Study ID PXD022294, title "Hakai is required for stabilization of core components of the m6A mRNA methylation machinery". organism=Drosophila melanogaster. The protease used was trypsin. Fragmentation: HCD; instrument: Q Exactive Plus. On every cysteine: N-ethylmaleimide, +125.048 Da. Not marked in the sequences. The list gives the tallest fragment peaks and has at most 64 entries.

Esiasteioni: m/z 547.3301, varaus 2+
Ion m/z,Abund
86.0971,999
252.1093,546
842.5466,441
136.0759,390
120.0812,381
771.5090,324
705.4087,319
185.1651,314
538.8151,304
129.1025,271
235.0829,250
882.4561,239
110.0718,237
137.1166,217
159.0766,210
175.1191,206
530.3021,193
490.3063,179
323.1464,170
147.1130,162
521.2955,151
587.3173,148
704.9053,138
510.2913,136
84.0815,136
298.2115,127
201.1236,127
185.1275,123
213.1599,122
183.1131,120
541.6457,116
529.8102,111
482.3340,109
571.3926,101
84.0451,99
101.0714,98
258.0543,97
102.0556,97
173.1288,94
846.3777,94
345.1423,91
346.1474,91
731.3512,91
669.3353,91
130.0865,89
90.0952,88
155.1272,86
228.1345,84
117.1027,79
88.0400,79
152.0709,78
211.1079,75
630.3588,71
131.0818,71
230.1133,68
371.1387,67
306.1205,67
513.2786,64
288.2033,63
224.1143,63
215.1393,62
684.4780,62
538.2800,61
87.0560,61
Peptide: NHASIILGLR
Reliability: 0.99
Could also be: nothing close
Modified residues: none; Elemental formula: C48H84N16O13; Mass error: +4.8 ppm; Intensity explained: 39%; Backbone bonds with an ion: 7 of 9; Protein's organism: Drosophila melanogaster
Annotation:
175.1191,y1
288.2033,y2
571.3926,y5
684.4780,y6
771.5090,y7
842.5466,y8
490.3063,y9²⁺
252.1093,b2
323.1464,b3
235.0829,b2-NH3
306.1205,b3-NH3
87.0560,a1
224.1143,a2
538.8151,precursor-NH3²⁺
86.0971,immonium L/I
110.0718,immonium H